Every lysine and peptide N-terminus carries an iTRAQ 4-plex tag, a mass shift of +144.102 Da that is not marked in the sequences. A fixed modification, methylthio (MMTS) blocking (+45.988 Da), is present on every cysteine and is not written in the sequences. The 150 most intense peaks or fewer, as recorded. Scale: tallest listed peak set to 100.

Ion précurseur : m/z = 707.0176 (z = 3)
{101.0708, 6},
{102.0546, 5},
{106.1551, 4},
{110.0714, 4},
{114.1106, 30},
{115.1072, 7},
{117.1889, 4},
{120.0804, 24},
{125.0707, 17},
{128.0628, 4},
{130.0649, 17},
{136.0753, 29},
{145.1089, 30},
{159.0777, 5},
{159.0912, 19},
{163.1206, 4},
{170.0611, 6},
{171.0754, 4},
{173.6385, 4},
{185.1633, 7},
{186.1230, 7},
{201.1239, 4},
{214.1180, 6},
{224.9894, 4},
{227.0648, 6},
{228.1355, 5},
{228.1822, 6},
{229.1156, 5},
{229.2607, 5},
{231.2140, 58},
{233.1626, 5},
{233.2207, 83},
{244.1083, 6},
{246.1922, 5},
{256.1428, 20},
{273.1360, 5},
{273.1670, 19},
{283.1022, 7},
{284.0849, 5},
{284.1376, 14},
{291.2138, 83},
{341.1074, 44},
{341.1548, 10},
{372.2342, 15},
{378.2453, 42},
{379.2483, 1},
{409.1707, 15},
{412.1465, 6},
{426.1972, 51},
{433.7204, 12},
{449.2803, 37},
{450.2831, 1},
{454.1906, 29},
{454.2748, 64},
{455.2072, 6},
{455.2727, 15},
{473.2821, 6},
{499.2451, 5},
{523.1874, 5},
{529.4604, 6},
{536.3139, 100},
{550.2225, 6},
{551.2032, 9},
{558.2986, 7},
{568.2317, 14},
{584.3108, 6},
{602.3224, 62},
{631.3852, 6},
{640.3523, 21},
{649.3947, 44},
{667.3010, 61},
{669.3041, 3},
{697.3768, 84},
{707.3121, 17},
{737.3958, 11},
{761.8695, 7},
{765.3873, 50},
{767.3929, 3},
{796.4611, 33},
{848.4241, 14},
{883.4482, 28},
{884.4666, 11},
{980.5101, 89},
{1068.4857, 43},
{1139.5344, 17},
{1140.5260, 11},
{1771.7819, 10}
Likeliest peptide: QVTEYTSDAPWGWYK
Estimated probability: 99%
Mods: only the fixed ones
Molecular formula: C94[13C]6H139N21[15N]2O28
Monoisotopic mass: 2118.0302 Da
Error: +0.4 ppm
Matched intensity: 47%
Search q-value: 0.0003
Precursor neutral mass: 2118.031 Da
Peak labels:
101.0708,immonium Q
102.0546,immonium E
114.1106,tag reporter
115.1072,tag reporter
136.0753,immonium Y
145.1089,whole tag
159.0912,immonium W
201.1239,internal VT
244.1083,internal WG
256.1428,internal PW-CO
273.1670,b1
284.1376,internal PW
291.2138,y1
372.2342,b2
433.7204,y5-NH3++
454.2748,y2
455.2727,b3-H2O
473.2821,b3
584.3108,b4-H2O
602.3224,b4
640.3523,y3
669.3041,y10-NH3++
697.3768,y4
737.3958,a5
765.3873,b5
848.4241,b6-H2O
883.4482,y5
980.5101,y6
1068.4857,b8
1139.5344,b9

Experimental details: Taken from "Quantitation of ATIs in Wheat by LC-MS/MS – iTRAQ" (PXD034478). Organisms in this study: Triticum aestivum and Triticum turgidum subsp. durum. Experimental condition: material: wholemeal flour (grain); extract: total extractable protein (50% 1-propanol, Tris-HCl, DTT), tryptic peptides; itraq mix: control cultivar (114, 116) and ATI-silenced line (115, 117). The protein sample was treated with trypsin for digestion. The mass spectrometer used for acquisition was Q Exactive HF.